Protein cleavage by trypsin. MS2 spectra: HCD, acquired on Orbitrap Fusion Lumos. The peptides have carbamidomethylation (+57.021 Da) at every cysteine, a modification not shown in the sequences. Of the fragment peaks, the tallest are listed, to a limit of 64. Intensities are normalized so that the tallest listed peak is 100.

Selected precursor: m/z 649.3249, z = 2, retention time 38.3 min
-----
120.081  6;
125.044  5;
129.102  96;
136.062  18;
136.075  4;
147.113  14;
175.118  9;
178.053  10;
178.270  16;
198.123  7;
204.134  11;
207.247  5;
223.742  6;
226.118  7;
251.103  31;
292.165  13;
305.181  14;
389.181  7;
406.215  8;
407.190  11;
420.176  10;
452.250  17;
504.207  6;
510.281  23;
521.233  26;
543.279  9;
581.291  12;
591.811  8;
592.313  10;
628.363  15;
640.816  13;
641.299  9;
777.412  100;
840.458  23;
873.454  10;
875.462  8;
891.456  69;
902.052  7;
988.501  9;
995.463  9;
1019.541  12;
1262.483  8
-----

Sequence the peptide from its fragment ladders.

For the precursor at m/z 649.3249 in charge state 2+, the neutral mass is 1296.635 Da.

y-ion ladder, read starting at the C-terminus, from H2O plus a proton (19.018):
y1 147.113: +128.095 = K
y2 204.134: +57.021 = G
y3 305.181: +101.047 = T
y4 452.250: +147.069 = F
y5 581.291: +129.041 = E
y7 777.412: +196.121 = a gap that may be P + V (this step gives no order)
y8 891.456: +114.044 = N
y9 1019.541: +128.085 = K
Remainder from the last y ion to MH+: 278.10 = a gap that may be D + Y, or F + M (this step gives no order)

b ladder, read from the N-terminal end, beginning with a proton (1.007):
b? 407.190: +406.183 = a gap, left open
b? 521.233: +114.043 = N

Result: <278.10>KN<196.121>EFTGK, incomplete where a mass is shown.

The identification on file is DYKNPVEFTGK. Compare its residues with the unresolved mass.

DY accounts for the 278.10 gap (calc. 278.090).
PV accounts for the 196.121 gap (calc. 196.121).
Its calculated mass is 1296.635 Da, and the precursor gives 1296.635.

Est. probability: 0.99
Explained peaks: y1 (147.113), y2 (204.134), y3 (305.181), y4 (452.250), y5 (581.291), y7 (777.412), y8 (891.456), y9 (1019.541), y9++ (510.281), y10++ (591.811), b3 (407.190), b4 (521.233), y1-H2O (129.102), b3-H2O (389.181), b4-NH3 (504.207), a2 (251.103), prec-NH3++ (640.816), internal-YK (292.165), imm. F (120.081), imm. Y (136.075), y10++ M+1 (592.313)